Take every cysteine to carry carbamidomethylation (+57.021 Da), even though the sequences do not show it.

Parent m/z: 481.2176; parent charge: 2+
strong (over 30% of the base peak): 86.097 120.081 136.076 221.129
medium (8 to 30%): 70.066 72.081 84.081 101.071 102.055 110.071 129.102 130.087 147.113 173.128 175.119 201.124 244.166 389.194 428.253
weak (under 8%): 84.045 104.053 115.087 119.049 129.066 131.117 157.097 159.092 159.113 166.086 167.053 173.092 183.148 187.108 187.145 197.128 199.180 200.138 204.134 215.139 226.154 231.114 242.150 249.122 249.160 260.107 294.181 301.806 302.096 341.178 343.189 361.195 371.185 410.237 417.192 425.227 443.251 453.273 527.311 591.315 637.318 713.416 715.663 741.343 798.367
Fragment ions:
- immonium Q-NH3, 84.045
- immonium K-NH3, 84.081
- immonium Q, 101.071
- immonium M, 104.053
- immonium F, 120.081
- y1-H2O+, 129.102
- y1-NH3+, 130.087
- immonium Y, 136.076
- y1+, 147.113
- b3-H2O+, 260.107
- y2+, 294.181
- y3+, 425.227
- y6+, 741.343
- y7+, 798.367
Top candidate: YGGMQMFK
Estimated confidence: 98%
Mods: none
Matched intensity: 35%
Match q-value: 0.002
Measured neutral mass: 960.421 Da

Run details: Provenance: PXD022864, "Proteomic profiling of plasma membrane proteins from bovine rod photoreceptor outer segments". Species listed for the study: Bos taurus and Mus musculus. The sample: material: retina serial section; section number: 6. Digestion of the proteins employed trypsin. The spectra come from Q Exactive HF, and fragmentation was by HCD.